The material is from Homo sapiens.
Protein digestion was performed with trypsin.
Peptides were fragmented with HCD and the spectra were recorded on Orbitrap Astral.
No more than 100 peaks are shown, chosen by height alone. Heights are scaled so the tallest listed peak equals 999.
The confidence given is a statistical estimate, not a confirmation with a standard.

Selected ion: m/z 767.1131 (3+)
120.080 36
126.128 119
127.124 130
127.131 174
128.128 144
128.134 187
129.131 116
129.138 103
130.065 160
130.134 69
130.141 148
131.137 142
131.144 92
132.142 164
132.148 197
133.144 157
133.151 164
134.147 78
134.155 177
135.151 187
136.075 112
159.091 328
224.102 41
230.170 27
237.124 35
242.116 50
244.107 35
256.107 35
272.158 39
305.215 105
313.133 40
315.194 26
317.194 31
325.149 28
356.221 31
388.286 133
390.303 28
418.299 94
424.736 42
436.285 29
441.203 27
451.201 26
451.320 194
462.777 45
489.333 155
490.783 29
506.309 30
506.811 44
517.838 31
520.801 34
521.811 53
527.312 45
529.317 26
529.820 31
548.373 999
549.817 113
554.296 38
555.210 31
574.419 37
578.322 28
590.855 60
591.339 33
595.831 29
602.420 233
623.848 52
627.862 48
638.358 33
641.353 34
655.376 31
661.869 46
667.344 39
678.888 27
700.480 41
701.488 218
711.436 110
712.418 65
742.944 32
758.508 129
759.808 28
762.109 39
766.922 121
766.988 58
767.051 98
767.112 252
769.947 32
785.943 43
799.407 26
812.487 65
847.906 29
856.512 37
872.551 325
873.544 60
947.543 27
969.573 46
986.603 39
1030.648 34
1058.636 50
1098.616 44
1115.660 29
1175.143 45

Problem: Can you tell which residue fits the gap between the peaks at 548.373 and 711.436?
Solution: Subtraction gives 163.063, which matches the residue mass of tyrosine (Y) (163.063).

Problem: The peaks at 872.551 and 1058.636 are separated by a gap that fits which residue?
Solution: They sit 186.085 apart, and that matches tryptophan (W) (residue mass 186.079).

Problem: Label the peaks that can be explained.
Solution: 126.128 (tag reporter); 127.124 (tag reporter); 127.131 (tag reporter); 128.128 (tag reporter); 128.134 (tag reporter); 129.131 (tag reporter); 129.138 (tag reporter); 130.134 (tag reporter); 130.141 (tag reporter); 131.137 (tag reporter); 131.144 (tag reporter); 132.142 (tag reporter); 132.148 (tag reporter); 133.144 (tag reporter); 133.151 (tag reporter); 134.147 (tag reporter); 134.155 (tag reporter); 135.151 (tag reporter); 136.075 (immonium Y); 159.091 (immonium W); 244.107 (int. WG); 305.215 (cleaved tag); 356.221 (y3^2+); 390.303 (a1); 418.299 (b1); 451.320 (y1); 489.333 (b2); 548.373 (y2); 574.419 (a3); 602.420 (b3); 701.488 (b4); 711.436 (y3); 758.508 (b5); 767.112 (precursor^3+); 812.487 (y4); 872.551 (b6); 1058.636 (b7); 1098.616 (b8-NH3); 1115.660 (b8)

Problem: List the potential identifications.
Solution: [TMTpro]-LALVGNWGTTGLTYPK[TMTpro]
Confidence: 99%
Other contenders: none found

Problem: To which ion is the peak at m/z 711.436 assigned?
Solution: The annotation at m/z 711.436 is y3, which stands for the last 3 residues (YPK), charge 1+.

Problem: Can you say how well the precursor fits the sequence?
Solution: Error in ppm: -2.5 (calculated m/z 767.1150).